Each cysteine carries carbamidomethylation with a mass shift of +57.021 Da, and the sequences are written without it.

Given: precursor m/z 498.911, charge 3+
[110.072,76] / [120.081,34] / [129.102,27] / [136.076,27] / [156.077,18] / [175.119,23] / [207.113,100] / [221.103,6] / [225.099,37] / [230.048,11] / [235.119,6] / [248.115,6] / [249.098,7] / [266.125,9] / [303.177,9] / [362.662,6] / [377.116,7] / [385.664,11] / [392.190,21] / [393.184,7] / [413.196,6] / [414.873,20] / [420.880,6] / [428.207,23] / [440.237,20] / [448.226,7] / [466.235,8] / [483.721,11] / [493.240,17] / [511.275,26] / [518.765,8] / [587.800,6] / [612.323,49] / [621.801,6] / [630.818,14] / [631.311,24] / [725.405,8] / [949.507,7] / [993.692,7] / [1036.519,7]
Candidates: {"SFSHSSHLTAHQR": 0.99}
Calculated monoisotopic mass: 1493.7124 Da | Intensity explained: 66% | Bond coverage: 9 of 12 | Source protein: Transcriptional repressor RHIT (ZNF205, O95201) | Location: 484-496 | Protein's organism: Homo sapiens
Ions assigned: {"imm H": 110.072, "imm F": 120.081, "y1": 175.119, "a2": 207.113, "int(SH)": 225.099, "int(HQ)": 266.125, "y2": 303.177, "b7 2+": 385.664, "y11 3+": 420.880, "y3": 440.237, "b9-H2O 2+": 483.721, "parent-NH3 3+": 493.240, "y4": 511.275, "y9 2+": 518.765, "y5": 612.323, "y11-H2O 2+": 621.801, "y11 2+": 630.818, "y6": 725.405, "y8": 949.507, "y9": 1036.519}

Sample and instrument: Sample source (organism): Homo sapiens. Experimental condition: strain: COLO320. The protease used was trypsin. Fragmentation used: HCD.